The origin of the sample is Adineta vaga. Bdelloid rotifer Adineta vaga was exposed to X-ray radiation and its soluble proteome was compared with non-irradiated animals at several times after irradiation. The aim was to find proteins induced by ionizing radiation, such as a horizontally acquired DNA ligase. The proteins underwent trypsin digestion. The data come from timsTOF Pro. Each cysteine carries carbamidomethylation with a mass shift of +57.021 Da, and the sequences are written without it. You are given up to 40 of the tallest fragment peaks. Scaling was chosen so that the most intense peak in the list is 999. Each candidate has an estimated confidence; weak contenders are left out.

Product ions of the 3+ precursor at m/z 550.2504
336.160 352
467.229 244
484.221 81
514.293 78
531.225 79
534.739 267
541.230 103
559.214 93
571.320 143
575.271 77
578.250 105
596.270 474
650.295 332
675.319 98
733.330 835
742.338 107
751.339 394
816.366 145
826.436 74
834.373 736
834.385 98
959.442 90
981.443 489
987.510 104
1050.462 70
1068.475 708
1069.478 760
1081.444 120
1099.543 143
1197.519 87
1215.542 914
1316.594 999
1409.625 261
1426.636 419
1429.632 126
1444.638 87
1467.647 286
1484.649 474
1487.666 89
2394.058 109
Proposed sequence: FGQTFSFTHEYER (0.99)
Modifications: none | Formula: C76H101N19O23 | Calculated monoisotopic mass: 1647.7318 Da | Precursor mass error: -1.5 ppm | Matched intensity: 78% | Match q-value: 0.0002 | Measured neutral mass: 1647.729 Da | Residues whose order the peaks leave open: Y11-R13
Ion assignments: y3 at 467.229, y8++ at 534.739, HEYE internal at 559.214, y4-H2O at 578.250, y4 at 596.270, b6-H2O at 650.295, y5 at 733.330, y12-H2O++ at 742.338, y12++ at 751.339, y6-H2O at 816.366, y6 at 834.373, y7 at 981.443, y8-H2O at 1050.462, y8 at 1068.475, y8 13C at 1069.478, y9-H2O at 1197.519, y9 at 1215.542, y10 at 1316.594, y11-H2O at 1426.636, y11 at 1444.638, y12-NH3 at 1484.649